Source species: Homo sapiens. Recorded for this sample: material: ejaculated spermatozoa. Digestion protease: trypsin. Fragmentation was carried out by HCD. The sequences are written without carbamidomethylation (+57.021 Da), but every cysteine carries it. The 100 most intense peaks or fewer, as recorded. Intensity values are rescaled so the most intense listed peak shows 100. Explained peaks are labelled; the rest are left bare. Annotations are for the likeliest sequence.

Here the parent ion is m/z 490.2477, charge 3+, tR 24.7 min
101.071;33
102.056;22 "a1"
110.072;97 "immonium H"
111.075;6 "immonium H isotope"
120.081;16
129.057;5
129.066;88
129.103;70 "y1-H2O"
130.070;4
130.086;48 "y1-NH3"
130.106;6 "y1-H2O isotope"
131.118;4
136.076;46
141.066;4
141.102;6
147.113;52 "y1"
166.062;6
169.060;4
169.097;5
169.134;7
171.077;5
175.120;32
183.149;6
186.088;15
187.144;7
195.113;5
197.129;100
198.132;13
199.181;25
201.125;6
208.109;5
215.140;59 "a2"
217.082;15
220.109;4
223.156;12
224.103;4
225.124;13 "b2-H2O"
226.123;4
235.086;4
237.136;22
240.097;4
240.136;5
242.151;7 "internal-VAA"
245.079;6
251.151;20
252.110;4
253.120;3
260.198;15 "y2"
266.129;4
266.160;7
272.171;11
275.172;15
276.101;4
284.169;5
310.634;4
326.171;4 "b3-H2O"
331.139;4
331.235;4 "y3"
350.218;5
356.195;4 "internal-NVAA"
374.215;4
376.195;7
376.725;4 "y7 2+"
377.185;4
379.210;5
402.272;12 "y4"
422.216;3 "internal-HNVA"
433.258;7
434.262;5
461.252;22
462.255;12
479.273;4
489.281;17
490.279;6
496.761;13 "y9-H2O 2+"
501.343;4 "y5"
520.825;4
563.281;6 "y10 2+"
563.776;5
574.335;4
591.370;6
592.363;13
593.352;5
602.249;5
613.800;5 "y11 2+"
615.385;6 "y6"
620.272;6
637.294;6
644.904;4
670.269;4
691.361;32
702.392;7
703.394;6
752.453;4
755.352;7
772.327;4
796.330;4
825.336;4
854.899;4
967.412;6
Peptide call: EITDQ[Deamidated]EHNVAALK
Assignment confidence: almost certain, 99%
Calculated monoisotopic mass: 1467.7205 Da
Error: +0.5 ppm
Taxon: Homo sapiens
Residues whose order the peaks leave open: E1-I2, D4-E6